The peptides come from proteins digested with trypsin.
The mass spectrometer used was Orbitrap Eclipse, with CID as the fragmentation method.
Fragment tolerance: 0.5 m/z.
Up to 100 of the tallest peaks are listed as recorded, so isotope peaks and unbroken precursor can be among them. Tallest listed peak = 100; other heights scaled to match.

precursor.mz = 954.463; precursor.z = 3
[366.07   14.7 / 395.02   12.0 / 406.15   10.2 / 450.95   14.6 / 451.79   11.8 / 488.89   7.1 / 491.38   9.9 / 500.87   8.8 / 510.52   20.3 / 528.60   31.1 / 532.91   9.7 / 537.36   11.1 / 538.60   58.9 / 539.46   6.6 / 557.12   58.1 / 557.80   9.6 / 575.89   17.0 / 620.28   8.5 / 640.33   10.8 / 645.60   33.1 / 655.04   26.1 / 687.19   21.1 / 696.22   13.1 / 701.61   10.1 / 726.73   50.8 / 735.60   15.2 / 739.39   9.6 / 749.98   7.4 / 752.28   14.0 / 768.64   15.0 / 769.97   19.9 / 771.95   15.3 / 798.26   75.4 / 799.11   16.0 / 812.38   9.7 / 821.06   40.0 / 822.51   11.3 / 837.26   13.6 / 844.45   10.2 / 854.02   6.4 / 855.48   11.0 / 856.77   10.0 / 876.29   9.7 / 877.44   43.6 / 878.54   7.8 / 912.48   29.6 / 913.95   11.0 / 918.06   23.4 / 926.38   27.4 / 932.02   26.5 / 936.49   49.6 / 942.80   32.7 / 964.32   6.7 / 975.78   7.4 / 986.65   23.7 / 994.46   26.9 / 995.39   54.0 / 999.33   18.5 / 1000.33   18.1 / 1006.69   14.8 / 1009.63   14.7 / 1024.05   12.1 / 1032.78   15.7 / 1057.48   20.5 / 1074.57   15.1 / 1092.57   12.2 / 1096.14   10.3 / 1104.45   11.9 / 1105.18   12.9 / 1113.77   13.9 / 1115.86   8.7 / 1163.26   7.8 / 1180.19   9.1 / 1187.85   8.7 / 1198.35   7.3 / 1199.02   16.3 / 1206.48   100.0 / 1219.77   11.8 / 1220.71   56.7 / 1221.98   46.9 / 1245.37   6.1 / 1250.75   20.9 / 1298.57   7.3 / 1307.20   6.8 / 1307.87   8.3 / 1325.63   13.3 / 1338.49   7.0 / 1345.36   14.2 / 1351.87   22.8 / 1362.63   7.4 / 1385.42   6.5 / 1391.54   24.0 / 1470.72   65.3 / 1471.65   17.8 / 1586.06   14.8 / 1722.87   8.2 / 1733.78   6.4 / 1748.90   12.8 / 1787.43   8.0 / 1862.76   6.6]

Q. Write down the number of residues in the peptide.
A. Its length is 21 residues.

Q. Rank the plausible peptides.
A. (tmtpro)-SIDEQSQQSYDYGGSGGPYSK(tmtpro) [confident, 99%]

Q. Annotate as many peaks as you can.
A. 538.60 (y2), 701.61 (y3), 798.26 (y4), 855.48 (y5), 912.48 (y6), 999.33 (y7), 1113.77 (y9), 1391.54 (y11), 696.22 (y11(2+)), 821.06 (y13(2+)), 1057.48 (y17(2+)), 620.28 (b3), 877.44 (b5), 964.32 (b6), 1092.57 (b7), 1220.71 (b8), 1470.72 (b10), 1748.90 (b12), 1862.76 (b14), 932.02 (b14(2+)), 975.78 (b15(2+)), 1032.78 (b17(2+)), 1206.48 (b20(2+)), 1074.57 (b7-18), 726.73 (b10-18(2+)), 936.49 (a6), 539.46 (y2 M+1), 799.11 (y4 M+1), 878.54 (b5 M+1), 1471.65 (b10 M+1)

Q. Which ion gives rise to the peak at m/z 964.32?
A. For m/z 964.32, the assignment is b6: the first 6 residues (SIDEQS), charge 1+.

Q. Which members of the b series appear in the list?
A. b3, b5, b6, b7, b8, b10, b12, b14, b15, b17 and b20.